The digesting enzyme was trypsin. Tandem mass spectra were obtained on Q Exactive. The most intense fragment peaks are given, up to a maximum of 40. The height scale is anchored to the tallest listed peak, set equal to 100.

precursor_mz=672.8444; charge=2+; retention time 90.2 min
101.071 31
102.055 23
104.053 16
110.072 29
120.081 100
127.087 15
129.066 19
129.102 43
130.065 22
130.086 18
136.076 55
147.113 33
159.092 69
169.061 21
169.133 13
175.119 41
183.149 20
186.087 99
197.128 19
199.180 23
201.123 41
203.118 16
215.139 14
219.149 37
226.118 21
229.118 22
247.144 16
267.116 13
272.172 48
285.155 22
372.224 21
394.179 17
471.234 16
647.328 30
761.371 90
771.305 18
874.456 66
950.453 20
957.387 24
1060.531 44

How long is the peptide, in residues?
It has 12 residues.

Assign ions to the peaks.
175.119 = y1 +R | 647.328 = y6 | 761.371 = y7 +N | 874.456 = y8 +I | 1060.531 = y9 +W | 186.087 = b2 +GQ | 285.155 = b3 +V | 471.234 = b4 +W | 169.061 = b2-NH3 | 101.071 = Q immonium | 104.053 = M immonium | 159.092 = W immonium

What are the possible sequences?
{"GQVWINGMNLGR": "99%"}

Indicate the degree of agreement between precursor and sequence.
Error in ppm: -1.9 (calculated m/z 672.8457).